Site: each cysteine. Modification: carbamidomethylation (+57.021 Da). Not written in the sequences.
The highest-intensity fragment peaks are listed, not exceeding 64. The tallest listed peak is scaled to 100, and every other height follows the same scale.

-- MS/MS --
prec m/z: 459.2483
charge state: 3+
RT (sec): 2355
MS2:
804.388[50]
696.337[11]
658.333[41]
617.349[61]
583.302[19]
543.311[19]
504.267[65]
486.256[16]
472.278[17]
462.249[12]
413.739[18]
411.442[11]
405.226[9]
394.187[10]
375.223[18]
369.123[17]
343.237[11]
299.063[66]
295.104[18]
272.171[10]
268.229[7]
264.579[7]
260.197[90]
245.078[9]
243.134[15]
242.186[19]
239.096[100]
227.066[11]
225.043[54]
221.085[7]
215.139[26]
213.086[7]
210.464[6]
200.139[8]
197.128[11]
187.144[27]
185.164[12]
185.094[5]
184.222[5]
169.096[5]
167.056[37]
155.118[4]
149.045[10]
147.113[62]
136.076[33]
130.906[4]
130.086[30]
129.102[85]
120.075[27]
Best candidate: KLTEADTLEDLK, 99%
Modifications: none
Monoisotopic mass: 1374.7242 Da
Error: -0.8 ppm
Explained intensity: 44%
Protein: V-type proton ATPase subunit (PF3D7_1464700, Q8IKJ0)
Location: 32-43
Taxon: Plasmodium falciparum
Observed mass: 1374.723 Da
Labelled peaks: 147.113 [y1], 260.197 [y2], 375.223 [y3], 504.267 [y4], 617.349 [y5], 242.186 [b2], 343.237 [b3], 472.278 [b4], 543.311 [b5], 658.333 [b6], 129.102 [y1-18], 130.086 [y1-17], 486.256 [y4-18]

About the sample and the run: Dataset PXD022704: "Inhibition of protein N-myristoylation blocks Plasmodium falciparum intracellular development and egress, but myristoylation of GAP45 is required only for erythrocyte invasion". organism=Plasmodium falciparum 3D7. Sample details: strain: 3D7; material: schizont-stage parasites (saponin-lysed infected erythrocytes); treatment: vehicle (DMSO); time: 11 hours labelling, 34 to 45 hours post-invasion; medium: RPMI 1640 with Albumax II; extract: YnMyr-labelled proteins, neutravidin enriched. The digestion used trypsin. Measured on Q Exactive.